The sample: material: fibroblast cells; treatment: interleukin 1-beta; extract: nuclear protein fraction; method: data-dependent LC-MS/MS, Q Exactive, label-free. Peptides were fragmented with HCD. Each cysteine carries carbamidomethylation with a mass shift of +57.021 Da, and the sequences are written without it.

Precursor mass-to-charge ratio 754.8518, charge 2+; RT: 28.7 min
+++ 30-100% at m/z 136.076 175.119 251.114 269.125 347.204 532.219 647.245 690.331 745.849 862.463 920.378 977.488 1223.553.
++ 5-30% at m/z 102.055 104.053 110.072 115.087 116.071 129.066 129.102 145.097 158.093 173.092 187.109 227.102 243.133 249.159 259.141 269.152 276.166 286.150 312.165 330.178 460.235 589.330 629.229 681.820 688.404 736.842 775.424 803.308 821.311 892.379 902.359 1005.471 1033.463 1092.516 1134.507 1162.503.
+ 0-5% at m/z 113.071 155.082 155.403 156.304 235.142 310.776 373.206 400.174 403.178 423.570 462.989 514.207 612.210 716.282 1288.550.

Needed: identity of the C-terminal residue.
Arginine, R.

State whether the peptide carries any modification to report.
None.

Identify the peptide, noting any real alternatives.
ERMDDSSVLEATR
Reliability: almost certain

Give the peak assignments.
102.055	a1
104.053	Imm-M
145.097	internal AT-CO
155.082	internal AT-H2O
158.093	y1-NH3
173.092	internal AT
175.119	y1
187.109	internal SV
243.133	internal LE
259.141	y2-NH3
269.125	b2-NH3
276.166	y2
286.150	b2
330.178	y3-NH3
347.204	y3
403.178	internal RMD
514.207	b4-H2O
532.219	b4
589.330	y5
629.229	b5-H2O
647.245	b5
681.820	y12-NH3^2
688.404	y6
690.331	y12^2
745.849	prec-H2O^2
775.424	y7
821.311	b7
862.463	y8
892.379	a8
902.359	b8-H2O
920.378	b8
977.488	y9
1005.471	a9
1033.463	b9
1092.516	y10
1134.507	a10
1162.503	b10
1223.553	y11